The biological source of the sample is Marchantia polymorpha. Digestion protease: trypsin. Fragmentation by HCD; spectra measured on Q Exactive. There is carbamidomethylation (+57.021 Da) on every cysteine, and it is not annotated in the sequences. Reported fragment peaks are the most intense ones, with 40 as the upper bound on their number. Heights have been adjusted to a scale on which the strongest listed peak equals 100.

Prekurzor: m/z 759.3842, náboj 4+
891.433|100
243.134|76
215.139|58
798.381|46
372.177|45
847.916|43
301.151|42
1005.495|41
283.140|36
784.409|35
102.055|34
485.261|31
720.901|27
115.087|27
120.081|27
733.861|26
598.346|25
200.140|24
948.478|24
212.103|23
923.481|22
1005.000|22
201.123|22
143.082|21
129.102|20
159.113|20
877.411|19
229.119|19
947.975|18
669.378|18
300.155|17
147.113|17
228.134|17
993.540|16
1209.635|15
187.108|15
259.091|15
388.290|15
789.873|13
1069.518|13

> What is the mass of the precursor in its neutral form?
Mass (neutral) 3033.508 Da, computed as (m/z − 1.00728) × 4.

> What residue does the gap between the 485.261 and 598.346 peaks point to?
That is a gap of 113.085, so it matches leucine or isoleucine (L/I) (residue mass 113.084).

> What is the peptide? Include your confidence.
LEELLADLENLSVEEQSEGQSAFDKLK - 99%

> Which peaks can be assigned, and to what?
Imm-E (102.06); Imm-F (120.08); y1-H2O (129.10); y1 (147.11); internal-SV-CO (159.11); internal-SV (187.11); internal-NL-CO (200.14); internal-LS (201.12); a2 (215.14); internal-NL (228.13); internal-DL (229.12); b2 (243.13); internal-EE (259.09); internal-LAD (300.16); b3 (372.18); y3 (388.29); b4 (485.26); b5 (598.35); b6 (669.38); y13²⁺ (733.86); b7 (784.41); y14-NH3²⁺ (789.87); y14²⁺ (798.38); y15²⁺ (847.92); y16²⁺ (891.43); y17²⁺ (947.98); y17²⁺ isotope (948.48); y9 (993.54); y18²⁺ (1005.00); y18²⁺ isotope (1005.50); y19²⁺ (1069.52)

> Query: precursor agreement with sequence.
The calculated m/z equals 759.3830; accordingly, the error equals +1.5 ppm.

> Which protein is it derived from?
carbonic anhydrase (AXG93_2018s1610, A0A176WDK8), residues 30 to 56 (other genes whose proteins hold it: 1).

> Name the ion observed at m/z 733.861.
The annotation at m/z 733.861 is y13²⁺, which stands for the last 13 residues (EQSEGQSAFDKLK), charge 2+.

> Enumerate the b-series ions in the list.
b2, b3, b4, b5, b6 and b7.